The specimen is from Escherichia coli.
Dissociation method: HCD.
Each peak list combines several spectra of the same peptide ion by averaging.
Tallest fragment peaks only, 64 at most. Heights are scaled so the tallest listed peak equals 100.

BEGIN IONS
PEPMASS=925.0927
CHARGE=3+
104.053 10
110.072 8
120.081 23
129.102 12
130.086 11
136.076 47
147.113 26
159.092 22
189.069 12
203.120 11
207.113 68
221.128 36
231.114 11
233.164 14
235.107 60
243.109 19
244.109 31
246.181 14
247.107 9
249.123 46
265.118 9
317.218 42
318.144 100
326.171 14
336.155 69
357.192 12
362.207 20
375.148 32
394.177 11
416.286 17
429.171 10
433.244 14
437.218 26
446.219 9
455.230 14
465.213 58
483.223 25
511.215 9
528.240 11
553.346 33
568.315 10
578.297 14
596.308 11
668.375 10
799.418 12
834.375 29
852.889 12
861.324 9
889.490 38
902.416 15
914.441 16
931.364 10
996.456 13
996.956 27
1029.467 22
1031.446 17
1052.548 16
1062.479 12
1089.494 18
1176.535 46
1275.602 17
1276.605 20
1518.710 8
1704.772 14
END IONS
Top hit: AYTFIWGMVGEN[+0.9840]QVFDDMDHVAVK
Assignment confidence: 99%
Theoretical neutral mass: 2772.2564 Da | Explained intensity: 81% | Species: Escherichia coli
Fragment assignments: [(318.144, "b3-H2O"), (336.155, "b3"), (207.113, "a2"), (235.107, "b2"), (465.213, "b4-H2O"), (136.076, "immonium Y"), (1176.535, "y10"), (249.123, "internal-TF"), (317.218, "y3"), (221.128, "internal-TF-CO"), (553.346, "y5"), (375.148, "internal-WGM"), (244.109, "internal-WG"), (996.956, "y18++ iso1"), (147.113, "y1"), (483.223, "b4"), (120.081, "immonium F"), (159.092, "immonium W"), (1029.467, "y9"), (362.207, "internal-TFI"), (1276.605, "y11 iso1"), (1089.494, "y19++"), (416.286, "y4"), (1275.602, "y11"), (914.441, "y8"), (902.416, "y16++"), (1704.772, "y15"), (578.297, "b5-H2O"), (455.230, "a4"), (246.181, "y2"), (996.456, "y18++"), (852.889, "y15++"), (799.418, "y7"), (357.192, "internal-IWG"), (189.069, "internal-GM"), (129.102, "y1-H2O"), (130.086, "y1-NH3"), (596.308, "b5"), (231.114, "internal-MV"), (203.120, "internal-MV-CO"), (104.053, "immonium M"), (568.315, "a5"), (668.375, "y6"), (265.118, "internal-YT"), (247.107, "internal-YT-H2O"), (110.072, "immonium H")]